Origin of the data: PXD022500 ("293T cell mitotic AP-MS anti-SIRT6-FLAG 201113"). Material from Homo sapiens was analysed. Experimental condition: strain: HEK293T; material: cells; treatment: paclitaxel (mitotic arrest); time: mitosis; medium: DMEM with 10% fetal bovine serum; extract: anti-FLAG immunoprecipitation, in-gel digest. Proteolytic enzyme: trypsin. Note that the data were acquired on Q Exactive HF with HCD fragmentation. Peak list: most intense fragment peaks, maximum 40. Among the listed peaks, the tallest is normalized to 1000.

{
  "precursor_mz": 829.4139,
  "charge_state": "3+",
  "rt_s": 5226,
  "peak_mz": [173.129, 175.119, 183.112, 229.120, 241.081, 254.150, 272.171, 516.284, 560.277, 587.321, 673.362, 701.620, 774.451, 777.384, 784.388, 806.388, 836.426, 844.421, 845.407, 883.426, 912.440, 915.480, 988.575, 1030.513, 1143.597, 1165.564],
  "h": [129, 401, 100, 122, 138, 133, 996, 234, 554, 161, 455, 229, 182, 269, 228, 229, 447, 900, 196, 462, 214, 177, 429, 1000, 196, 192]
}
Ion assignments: 175.119 y1, 560.277 y4, 673.362 y5, 915.480 y7, 1030.513 y8, 1143.597 y9, 1165.564 y19++, 777.384 y19+++, 254.150 b2, 516.284 b4, 587.321 b5, 844.421 b7, 229.120 internal ID
Peptide: [+57.0215]-VPYVAQEIQEEIDELLQEQR, 0.80